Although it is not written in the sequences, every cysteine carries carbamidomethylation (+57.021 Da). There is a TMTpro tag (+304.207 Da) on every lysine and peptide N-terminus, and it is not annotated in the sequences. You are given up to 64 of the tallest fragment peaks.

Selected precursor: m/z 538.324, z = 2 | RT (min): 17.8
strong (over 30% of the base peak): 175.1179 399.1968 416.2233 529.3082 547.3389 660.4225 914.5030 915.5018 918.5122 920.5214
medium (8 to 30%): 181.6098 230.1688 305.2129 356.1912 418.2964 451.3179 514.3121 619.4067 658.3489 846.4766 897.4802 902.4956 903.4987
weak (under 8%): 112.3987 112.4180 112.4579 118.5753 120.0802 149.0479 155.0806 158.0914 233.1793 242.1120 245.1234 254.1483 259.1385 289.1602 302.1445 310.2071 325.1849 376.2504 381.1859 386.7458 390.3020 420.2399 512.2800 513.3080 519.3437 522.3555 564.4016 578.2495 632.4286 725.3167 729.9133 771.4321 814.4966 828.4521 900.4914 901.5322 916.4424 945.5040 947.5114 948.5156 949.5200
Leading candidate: LEIPGSR
Confidence: 45%
Also possible: LELPGSR 45%
Ions assigned, assuming the first: y1 175.1179 | y4 416.2233 | y5 529.3082 | y6 658.3489 | b1 418.2964 | b2 547.3389 | b3 660.4225 | b5 814.4966 | b6 901.5322 | y1-17 158.0914 | y2-17 245.1234 | y3-17 302.1445 | y4-17 399.1968 | y5-17 512.2800 | a1 390.3020 | a2 519.3437 | a3 632.4286 | internal-PGS 242.1120 | whole tag 305.2129

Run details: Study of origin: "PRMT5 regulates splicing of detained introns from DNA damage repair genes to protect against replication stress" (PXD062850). Derived from Homo sapiens. Recorded for this sample: material: Merkel cell carcinoma cells. Peptides were produced with trypsin as the protease. MS2 spectra: HCD, acquired on Orbitrap Eclipse.